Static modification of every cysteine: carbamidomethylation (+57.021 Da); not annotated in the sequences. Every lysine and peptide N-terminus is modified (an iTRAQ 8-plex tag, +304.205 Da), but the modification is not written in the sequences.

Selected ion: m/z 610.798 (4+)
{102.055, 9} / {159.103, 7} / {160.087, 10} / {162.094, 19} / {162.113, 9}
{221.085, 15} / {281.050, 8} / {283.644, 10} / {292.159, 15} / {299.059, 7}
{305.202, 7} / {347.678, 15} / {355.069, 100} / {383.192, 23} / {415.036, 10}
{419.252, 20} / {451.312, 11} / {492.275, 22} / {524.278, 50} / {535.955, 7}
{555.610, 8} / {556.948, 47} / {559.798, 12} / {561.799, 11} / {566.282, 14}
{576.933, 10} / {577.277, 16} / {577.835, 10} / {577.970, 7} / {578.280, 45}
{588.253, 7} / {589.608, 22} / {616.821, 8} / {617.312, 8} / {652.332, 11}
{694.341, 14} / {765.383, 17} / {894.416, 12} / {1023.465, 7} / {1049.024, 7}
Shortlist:
1. NM[+15.9949]QAEENANAPM[+15.9949]SAGHK - secure, 99%
Modified residues: oxidation on M2 and oxidation on M12
Molecular formula: C85[13C]14H162N30[15N]2O35S2
Calculated monoisotopic mass: 2439.1732 Da
Intensity explained: 31%
Bond coverage: 11 of 16
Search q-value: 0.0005
Protein's organism: Phaeodactylum tricornutum
Neutral mass: 2439.163 Da
Stretches of unproven order: P11-H16
Labelled peaks: 102.055 [imm(E)] | 419.252 [b1] | 451.312 [y1] | 492.275 [y7-CH4SO 2+] | 524.278 [y7 2+] | 559.798 [y8 2+] | 566.282 [b2] | 616.821 [y9 2+] | 652.332 [y10 2+] | 694.341 [b3] | 765.383 [b4] | 894.416 [b5] | 1023.465 [b6]

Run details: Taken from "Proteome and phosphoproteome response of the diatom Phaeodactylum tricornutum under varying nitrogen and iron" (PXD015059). Material from Phaeodactylum tricornutum was analysed. Sample conditions: material: cells. Protease for the digest: trypsin. Source instrument: LTQ Orbitrap Velos.